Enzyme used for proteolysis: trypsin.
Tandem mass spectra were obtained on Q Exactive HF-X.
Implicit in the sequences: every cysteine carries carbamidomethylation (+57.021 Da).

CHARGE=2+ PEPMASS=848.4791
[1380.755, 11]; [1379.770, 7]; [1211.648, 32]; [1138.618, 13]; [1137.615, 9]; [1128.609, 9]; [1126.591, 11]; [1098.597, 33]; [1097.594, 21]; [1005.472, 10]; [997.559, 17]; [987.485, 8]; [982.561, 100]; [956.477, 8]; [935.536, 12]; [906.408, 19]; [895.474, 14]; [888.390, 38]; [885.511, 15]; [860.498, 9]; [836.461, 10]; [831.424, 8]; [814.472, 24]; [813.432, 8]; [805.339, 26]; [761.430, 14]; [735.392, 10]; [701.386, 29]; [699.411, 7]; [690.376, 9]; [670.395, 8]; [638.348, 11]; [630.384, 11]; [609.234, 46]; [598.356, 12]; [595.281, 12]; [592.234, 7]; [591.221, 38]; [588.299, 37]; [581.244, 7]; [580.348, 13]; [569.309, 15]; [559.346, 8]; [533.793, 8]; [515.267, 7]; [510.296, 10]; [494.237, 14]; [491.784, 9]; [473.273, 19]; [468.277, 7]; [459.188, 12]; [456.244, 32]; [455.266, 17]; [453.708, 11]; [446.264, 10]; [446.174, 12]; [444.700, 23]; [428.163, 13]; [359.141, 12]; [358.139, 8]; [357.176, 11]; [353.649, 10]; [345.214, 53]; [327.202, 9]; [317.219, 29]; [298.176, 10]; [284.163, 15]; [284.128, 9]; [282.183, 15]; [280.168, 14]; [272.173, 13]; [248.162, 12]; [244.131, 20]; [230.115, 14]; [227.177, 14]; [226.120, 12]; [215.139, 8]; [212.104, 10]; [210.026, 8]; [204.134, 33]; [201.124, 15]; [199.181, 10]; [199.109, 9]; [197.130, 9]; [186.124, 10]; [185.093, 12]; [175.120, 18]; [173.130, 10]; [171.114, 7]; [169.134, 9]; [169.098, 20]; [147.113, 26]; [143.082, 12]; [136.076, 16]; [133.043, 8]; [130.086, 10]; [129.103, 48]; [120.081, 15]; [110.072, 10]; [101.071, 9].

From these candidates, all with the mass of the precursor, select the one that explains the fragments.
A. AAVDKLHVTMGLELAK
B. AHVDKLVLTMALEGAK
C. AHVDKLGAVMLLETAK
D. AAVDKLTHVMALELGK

Choice D (AAVDKLTHVMALELGK). A count of matched b and y ions gives 11 for A, 1 for B, 2 for C and 22 for D.

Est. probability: 99%
What each peak is: 110.072 = immonium H | 129.103 = y1-H2O | 130.086 = y1-NH3 | 143.082 = b2 | 147.113 = y1 | 186.124 = y2-H2O | 204.134 = y2 | 317.219 = y3 | 357.176 = b4 | 446.264 = y4 | 468.277 = b9(2+) | 533.793 = b10(2+) | 559.346 = y5 | 569.309 = b11(2+) | 580.348 = b6-H2O | 598.356 = b6 | 630.384 = y6 | 670.395 = y12(2+) | 690.376 = b13(2+) | 699.411 = b7 | 761.430 = y7 | 836.461 = b8 | 860.498 = y8 | 935.536 = b9 | 997.559 = y9 | 1098.597 = y10 | 1137.615 = b11 | 1138.618 = b11+i